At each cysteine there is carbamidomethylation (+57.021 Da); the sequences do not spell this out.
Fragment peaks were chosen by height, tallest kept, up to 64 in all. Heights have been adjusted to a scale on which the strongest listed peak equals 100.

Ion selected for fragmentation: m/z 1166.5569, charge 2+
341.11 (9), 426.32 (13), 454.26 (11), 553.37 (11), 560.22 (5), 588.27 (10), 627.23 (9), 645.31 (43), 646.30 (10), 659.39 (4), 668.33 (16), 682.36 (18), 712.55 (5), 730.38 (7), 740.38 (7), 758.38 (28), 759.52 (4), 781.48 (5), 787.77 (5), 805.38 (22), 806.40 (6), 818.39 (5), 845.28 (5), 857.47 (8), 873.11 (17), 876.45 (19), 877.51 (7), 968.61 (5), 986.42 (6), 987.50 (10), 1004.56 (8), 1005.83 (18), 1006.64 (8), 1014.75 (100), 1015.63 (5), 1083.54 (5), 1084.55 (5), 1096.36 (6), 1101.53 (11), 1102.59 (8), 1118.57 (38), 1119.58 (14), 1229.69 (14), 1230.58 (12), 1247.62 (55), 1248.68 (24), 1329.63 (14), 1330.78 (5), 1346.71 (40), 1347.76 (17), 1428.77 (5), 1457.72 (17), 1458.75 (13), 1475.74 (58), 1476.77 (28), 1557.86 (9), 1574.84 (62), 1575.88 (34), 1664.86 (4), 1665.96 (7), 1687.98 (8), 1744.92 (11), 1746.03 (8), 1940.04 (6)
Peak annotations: 668.33 [y5]; 805.38 [y6 +H]; 876.45 [y7 +A]; 1004.56 [y8 +Q]; 1118.57 [y9 +N]; 1247.62 [y10 +E]; 1346.71 [y11 +V]; 1475.74 [y12 +E]; 1574.84 [y13 +V]; 787.77 [y13 2+]; 1687.98 [y14 +I]; 1744.92 [y15 +G]; 873.11 [y15 2+]; 1014.75 [y17 2+ +PW]; 1096.36 [y18 2+ +Y]; 588.27 [b4]; 645.31 [b5 +G]; 758.38 [b6 +I]; 857.47 [b7 +V]; 1664.86 [b14]; 1940.04 [b16 +CD]; 987.50 [y8-NH3]; 1101.53 [y9-NH3]; 1329.63 [y11-NH3]; 1457.72 [y12-H2O]; 627.23 [b5-H2O]; 740.38 [b6-H2O]; 968.61 [b8-H2O]; 730.38 [a6]; 1428.77 [a12]; 646.30 [b5 iso1]; 759.52 [b6 iso1]; 806.40 [y6 iso1]; 877.51 [y7 iso1]; 1102.59 [y9-NH3 iso1]; 1119.58 [y9 iso1]; 1248.68 [y10 iso1]; 1330.78 [y11-NH3 iso1]; 1347.76 [y11 iso1]; 1458.75 [y12-H2O iso1]; 1476.77 [y12 iso1]; 1575.88 [y13 iso1]; 1746.03 [y15 iso1]
Ranked matches:
  (fo)-LYPWGIVEVENQAHCDFVK (75%)
Observed mass: 2331.099 Da

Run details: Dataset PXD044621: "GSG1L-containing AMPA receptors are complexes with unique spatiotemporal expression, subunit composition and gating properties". This one is from Rattus norvegicus. Recorded for this sample: material: brain membranes; extract: affinity purified protein complexes, in-gel tryptic digest. The digestion used trypsin. The instrument in this experiment was LTQ Orbitrap Elite. Expect fragment mass errors of up to 0.5 m/z.